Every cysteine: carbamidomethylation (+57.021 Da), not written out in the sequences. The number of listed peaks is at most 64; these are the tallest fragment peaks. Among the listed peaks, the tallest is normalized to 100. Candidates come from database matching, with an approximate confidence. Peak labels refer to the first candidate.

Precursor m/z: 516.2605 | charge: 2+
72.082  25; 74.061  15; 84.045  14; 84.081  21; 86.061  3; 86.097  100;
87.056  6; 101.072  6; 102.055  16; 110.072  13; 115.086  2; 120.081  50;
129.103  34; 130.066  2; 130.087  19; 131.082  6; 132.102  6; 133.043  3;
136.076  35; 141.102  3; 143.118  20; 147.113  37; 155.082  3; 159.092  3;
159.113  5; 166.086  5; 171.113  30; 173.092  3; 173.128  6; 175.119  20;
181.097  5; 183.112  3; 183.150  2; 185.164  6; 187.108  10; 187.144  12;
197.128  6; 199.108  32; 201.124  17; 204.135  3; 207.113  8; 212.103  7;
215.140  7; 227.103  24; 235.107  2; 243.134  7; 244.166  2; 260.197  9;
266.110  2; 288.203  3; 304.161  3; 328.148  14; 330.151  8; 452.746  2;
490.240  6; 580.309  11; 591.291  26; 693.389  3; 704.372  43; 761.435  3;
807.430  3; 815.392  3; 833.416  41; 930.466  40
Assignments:
| m/z | ion |
|---|---|
| 175.119 | y1 |
| 304.161 | y2 |
| 490.240 | y3 |
| 591.291 | y4 |
| 704.372 | y5 |
| 833.416 | y6 |
| 930.466 | y7 |
| 199.108 | b2 |
| 328.148 | b3 |
| 181.097 | b2-H2O |
| 74.061 | a1 |
| 171.113 | a2 |
| 187.144 | internal LT-CO |
| 197.128 | internal LT-H2O |
| 215.140 | internal LT |
| 227.103 | internal PE |
| 243.134 | internal EL |
| 84.045 | imm. E-H2O |
| 86.097 | imm. L/I |
| 102.055 | imm. E |
| 159.092 | imm. W |
Best match: TPELTWER
Assignment confidence: firm, 99%
Mods: none
Calculated monoisotopic mass: 1030.5084 Da
Precursor error: -1.9 ppm
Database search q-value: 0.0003
Observed mass: 1030.506 Da
Residues the ladder does not order: none

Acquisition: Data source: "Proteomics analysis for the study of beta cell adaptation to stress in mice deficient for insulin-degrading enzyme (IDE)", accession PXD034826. The sample derives from Mus musculus. Sample conditions: strain: NOD; material: pancreatic islets. Proteolytic enzyme: trypsin. The instrument in this experiment was timsTOF. Fragments with a clear isotope pattern were recalculated as singly charged ions.